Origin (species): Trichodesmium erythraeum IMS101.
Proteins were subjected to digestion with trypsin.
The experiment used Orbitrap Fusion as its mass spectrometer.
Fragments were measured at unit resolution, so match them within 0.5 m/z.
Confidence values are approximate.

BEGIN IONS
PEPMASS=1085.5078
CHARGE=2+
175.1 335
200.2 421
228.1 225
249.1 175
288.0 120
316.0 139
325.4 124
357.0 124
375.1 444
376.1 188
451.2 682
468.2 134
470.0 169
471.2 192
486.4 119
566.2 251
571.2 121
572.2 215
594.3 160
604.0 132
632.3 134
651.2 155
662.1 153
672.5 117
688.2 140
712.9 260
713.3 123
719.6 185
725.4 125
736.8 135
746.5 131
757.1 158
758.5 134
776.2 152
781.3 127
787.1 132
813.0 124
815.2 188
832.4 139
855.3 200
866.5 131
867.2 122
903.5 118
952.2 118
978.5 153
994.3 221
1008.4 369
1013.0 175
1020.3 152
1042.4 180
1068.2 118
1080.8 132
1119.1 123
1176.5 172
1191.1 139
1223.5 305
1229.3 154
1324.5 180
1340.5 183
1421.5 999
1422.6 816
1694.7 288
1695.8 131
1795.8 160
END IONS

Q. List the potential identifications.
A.
1. NLFTGSEPTSQSQNLDFER (high)

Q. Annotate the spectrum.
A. 175.1 y1, 451.2 y3, 566.2 y4, 1008.4 y8, 1223.5 y10, 1324.5 y11, 1421.5 y12, 1694.7 y15, 1795.8 y16, 228.1 b2, 375.1 b3, 903.5 y7-H2O, 200.2 a2, 776.2 y6-NH3 or y13(2+), 1422.6 y12 13C, 1695.8 y15 13C